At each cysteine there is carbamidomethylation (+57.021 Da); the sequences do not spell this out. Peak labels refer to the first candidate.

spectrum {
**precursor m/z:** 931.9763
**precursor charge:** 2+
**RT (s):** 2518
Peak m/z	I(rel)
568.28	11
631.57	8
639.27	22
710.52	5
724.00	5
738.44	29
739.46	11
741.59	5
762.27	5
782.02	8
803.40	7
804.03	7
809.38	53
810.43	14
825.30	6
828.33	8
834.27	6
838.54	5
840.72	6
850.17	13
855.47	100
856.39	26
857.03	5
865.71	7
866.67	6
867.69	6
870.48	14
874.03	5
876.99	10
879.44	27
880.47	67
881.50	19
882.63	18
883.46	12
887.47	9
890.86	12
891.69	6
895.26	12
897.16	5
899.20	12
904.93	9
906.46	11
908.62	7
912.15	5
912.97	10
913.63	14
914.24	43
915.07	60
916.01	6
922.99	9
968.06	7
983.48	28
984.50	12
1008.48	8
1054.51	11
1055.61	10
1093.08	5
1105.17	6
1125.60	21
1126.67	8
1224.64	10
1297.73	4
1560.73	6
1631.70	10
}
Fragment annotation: y9 = 855.47, y10 +Q = 983.48, y11 +A = 1054.51, y12 +A = 1125.60, y13 +V = 1224.64, y18++ = 803.40, b6 = 568.28, b7 +A = 639.27, b8 +V = 738.44, b9 +A = 809.38, b10 +A = 880.47, b11 +Q = 1008.48, b17 = 1560.73, b18 +A = 1631.70, y9-NH3 = 838.54, precursor-H2O++ = 922.99, b8 M+1 = 739.46, b9 M+1 = 810.43, y9 M+1 = 856.39, b10 M+1 = 881.50, y10 M+1 = 984.50, y12 M+1 = 1126.67
Putative peptide: [Acetyl]-SQPAAAAVAAQPQGQAAAGR
Match confidence: 99%
Competing matches: -
Molecular formula: C77H127N27O27; Calculated monoisotopic mass: 1861.9395 Da; Precursor error: -0.8 ppm; Explained intensity: 52%; Backbone bonds with an ion: 9 of 19; Neutral mass: 1861.938 Da

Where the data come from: Digested with trypsin. Fragmented using CID. Expect fragment mass errors of up to 0.5 m/z.